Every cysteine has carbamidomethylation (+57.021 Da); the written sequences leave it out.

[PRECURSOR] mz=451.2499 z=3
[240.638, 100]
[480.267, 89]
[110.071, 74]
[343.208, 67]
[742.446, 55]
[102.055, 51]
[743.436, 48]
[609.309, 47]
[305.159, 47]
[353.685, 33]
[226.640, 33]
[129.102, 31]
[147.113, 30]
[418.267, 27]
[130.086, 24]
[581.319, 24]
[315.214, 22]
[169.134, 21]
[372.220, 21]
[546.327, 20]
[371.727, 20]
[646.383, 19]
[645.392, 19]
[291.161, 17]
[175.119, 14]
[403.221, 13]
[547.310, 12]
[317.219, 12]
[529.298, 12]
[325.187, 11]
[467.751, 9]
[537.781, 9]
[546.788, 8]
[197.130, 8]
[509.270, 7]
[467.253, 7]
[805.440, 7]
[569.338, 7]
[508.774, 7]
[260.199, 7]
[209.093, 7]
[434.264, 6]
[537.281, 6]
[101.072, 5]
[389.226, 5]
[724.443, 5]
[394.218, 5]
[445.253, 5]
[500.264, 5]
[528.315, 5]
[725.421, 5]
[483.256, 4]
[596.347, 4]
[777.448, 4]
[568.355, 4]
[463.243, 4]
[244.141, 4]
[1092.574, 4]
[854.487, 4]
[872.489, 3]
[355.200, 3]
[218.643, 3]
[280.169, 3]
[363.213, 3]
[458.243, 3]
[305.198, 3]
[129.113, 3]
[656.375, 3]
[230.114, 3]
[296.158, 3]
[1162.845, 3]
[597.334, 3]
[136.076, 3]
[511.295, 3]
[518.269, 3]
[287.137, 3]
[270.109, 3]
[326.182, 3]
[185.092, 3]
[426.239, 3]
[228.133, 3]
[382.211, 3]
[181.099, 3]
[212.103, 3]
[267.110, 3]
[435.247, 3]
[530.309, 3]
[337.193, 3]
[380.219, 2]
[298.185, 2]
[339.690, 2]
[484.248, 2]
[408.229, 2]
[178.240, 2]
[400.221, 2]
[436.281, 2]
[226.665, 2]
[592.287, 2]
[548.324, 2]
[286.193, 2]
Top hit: RSVHEPVQTGLK isolated at M+1, probability 85%; else RSVHEPVQ[Deamidated]TGLK, probability 5%
The 1 Da shift has two readings: isotope or deamidation.
PTMs: none; Calculated mass: 1349.7415 Da; Share of listed intensity explained: 75%; Backbone bonds with an ion: 10 of 11; Protein: ATP synthase subunit alpha, mitochondrial (ATP1, P07251); Species: Saccharomyces cerevisiae; Order taken from the database: R1-S2
Peaks accounted for, assuming the first: 147.11 y1+ +K | 260.20 y2+ +L | 317.22 y3+ +G | 418.27 y4+ +T | 546.33 y5+ +Q | 645.39 y6+ +V | 742.45 y7+ +P | 371.73 y7++ | 244.14 b2+ +RS | 343.21 b3+ +V | 480.27 b4+ +H | 240.64 b4++ | 609.31 b5+ +E | 305.16 b5++ | 353.69 b6++ +P | 805.44 b7+ +V | 403.22 b7++ | 467.25 b8++ +Q | 129.10 y1-H2O+ | 130.09 y1-NH3+ | 528.32 y5-H2O+ | 529.30 y5-NH3+ | 725.42 y7-NH3+ | 363.21 y7-NH3++ | 326.18 b3-NH3+ | 463.24 b4-NH3+ | 592.29 b5-NH3+ | 394.22 b7-H2O++ | 458.24 b8-H2O++ | 537.28 b10-H2O++ | 129.11 a1+ | 315.21 a3+ | 581.32 a5+ | 169.13 int(PV-CO) | 197.13 int(PV) | 212.10 int(QT-H2O) | 228.13 int(VQ) | 230.11 int(QT) | 267.11 int(HE) | 287.14 int(QTG) | 325.19 int(PVQ) | 400.22 int(QTGL) | 483.26 int(PVQTG) | 101.07 Imm-Q | 102.06 Imm-E | 110.07 Imm-H | 467.75 b8++ M+1 | 537.78 b10-H2O++ M+1

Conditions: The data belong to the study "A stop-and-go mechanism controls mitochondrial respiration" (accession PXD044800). Derived from Saccharomyces cerevisiae. Sample conditions: material: mitochondria. Proteins were digested with trypsin. Run on Orbitrap Exploris 480.